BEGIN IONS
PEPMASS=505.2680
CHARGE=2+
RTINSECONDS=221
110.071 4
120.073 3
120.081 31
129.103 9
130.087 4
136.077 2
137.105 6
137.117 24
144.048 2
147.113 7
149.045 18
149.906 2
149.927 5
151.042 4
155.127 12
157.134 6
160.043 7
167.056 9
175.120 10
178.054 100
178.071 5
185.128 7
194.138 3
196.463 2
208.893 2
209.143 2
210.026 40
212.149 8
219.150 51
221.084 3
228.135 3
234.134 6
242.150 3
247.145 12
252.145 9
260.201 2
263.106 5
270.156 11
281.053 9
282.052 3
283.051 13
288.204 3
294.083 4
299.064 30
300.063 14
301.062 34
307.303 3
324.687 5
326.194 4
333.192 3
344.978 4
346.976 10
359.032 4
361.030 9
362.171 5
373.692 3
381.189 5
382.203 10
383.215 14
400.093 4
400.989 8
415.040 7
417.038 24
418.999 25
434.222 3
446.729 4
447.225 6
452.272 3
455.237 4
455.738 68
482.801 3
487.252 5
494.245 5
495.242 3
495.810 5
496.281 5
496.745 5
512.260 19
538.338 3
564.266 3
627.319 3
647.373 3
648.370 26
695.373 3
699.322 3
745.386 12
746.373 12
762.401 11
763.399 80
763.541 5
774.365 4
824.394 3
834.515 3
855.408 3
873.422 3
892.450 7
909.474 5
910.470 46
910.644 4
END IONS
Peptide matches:
1. VFDK(+8)EGNGK(+8): 99%
Modifications: a heavy SILAC label on K4 and a heavy SILAC label on K9 | Intensity explained: 46% | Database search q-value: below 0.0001 | Protein: Myosin light chain 6B (MYL6B, P14649) | Location: 152-160 | Protein's organism: Homo sapiens | Precursor neutral mass: 1008.521 Da | Residues the ladder does not order: none
Fragment ions: 763.40 -> y7+, 455.74 -> y8++, 219.15 -> a2+, 910.47 -> y8+, 120.08 -> Imm-F, 648.37 -> y6+, 137.12 -> y1-H2O+, 512.26 -> y5+, 383.22 -> y4+, 247.15 -> b2+, 746.37 -> y7-NH3+, 745.39 -> y7-H2O+, 155.13 -> y1+, 382.20 -> y7++, 252.15 -> int DK(+8), 212.15 -> y2+, 892.45 -> y8-H2O+, 447.23 -> y8-NH3++, 263.11 -> int FD, 324.69 -> y6++, 362.17 -> b3+, 494.25 -> y5-H2O+, 381.19 -> int DK(+8)E, 446.73 -> y8-H2O++, 326.19 -> y3+, 627.32 -> b5+, 855.41 -> b8+, 194.14 -> y2-H2O+, 373.69 -> y7-NH3++

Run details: Taxonomy: Homo sapiens. Cleaved with trypsin. Run on Orbitrap Fusion Lumos, fragmented with HCD.